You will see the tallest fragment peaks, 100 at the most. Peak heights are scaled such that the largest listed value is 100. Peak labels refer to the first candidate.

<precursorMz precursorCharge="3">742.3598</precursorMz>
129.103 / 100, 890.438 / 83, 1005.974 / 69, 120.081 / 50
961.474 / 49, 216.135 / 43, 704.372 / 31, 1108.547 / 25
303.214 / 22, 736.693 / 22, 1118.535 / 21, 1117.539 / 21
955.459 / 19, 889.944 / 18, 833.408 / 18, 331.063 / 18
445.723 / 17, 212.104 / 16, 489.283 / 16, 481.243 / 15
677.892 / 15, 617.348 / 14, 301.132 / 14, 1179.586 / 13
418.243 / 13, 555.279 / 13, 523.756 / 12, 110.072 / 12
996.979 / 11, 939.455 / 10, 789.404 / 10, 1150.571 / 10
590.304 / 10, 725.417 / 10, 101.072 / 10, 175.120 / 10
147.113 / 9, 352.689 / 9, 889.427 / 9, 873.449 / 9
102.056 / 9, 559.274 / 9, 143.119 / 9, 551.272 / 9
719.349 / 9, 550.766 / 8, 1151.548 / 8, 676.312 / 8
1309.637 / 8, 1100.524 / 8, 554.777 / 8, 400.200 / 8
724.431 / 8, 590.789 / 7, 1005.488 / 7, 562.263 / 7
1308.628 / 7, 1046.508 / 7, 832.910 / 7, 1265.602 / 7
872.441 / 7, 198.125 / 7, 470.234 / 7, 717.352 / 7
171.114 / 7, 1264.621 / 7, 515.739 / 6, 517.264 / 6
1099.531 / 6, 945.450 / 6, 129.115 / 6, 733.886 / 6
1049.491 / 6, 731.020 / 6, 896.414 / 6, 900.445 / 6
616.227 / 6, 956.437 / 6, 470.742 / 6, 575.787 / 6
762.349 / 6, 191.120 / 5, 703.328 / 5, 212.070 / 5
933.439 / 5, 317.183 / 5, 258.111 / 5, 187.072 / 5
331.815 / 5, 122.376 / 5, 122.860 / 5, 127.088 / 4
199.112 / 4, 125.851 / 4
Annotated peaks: y1 +K (147.113); y2 +R (303.214); y3 +N(deam) (418.243); y4 +A (489.283); y5 +Q (617.348); y6 +S (704.372); y6 2+ (352.689); y7 +E (833.408); y8 +G (890.438); y8 2+ (445.723); y9 +A (961.474); y9 2+ (481.243); y10 +F (1108.547); y10 2+ (554.777); y11 +A (1179.586); y11 2+ (590.304); y12 +E (1308.628); y16 2+ (889.427); y18 2+ +TM (1005.488); b2 +SK (216.135); b3 +T (317.183); b5 +MN (562.263); b6 +N (676.312); b7 +L (789.404); b9 +QE (1046.508); b9 2+ (523.756); b10 +A (1117.539); b10 2+ (559.274); b11 +F (1264.621); y1-H2O (129.103); y8-H2O (872.441); y18-NH3 2+ (996.979); b2-H2O (198.125); b2-NH3 (199.112); b8-NH3 (900.445); b10-H2O (1099.531); b10-NH3 (1100.524); b10-NH3 2+ (550.766); parent-NH3 3+ (736.693); internal GE (187.072); internal QE (258.111); immonium Q (101.072); immonium E (102.056); immonium F (120.081); immonium R (129.115); b10-NH3 2+ iso1 (551.272); b10 iso1 (1118.535); y12 iso1 (1309.637)
Plausible peptides:
* SKTMNNLQEAFAGESQAN(deam)RK (confidence 0.99)
Modified residues: deamidation on N18; Molecular formula: C91H149N29O34S; Intensity explained: 65%; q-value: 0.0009; Observed mass: 2224.058 Da; Stretches of unproven order: S1-K2

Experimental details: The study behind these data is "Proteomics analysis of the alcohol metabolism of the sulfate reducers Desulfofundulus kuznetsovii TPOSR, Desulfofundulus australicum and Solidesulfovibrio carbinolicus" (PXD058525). Experimental condition: material: cells; genotype: wild type; treatment: electron donor: methanol; dose: 20 mM; medium: sulfate basal medium with cobalt and vitamin B12; time: mid-exponential phase. Proteolysis was carried out with trypsin. Mass spectrometer Orbitrap Exploris 480, fragmentation HCD.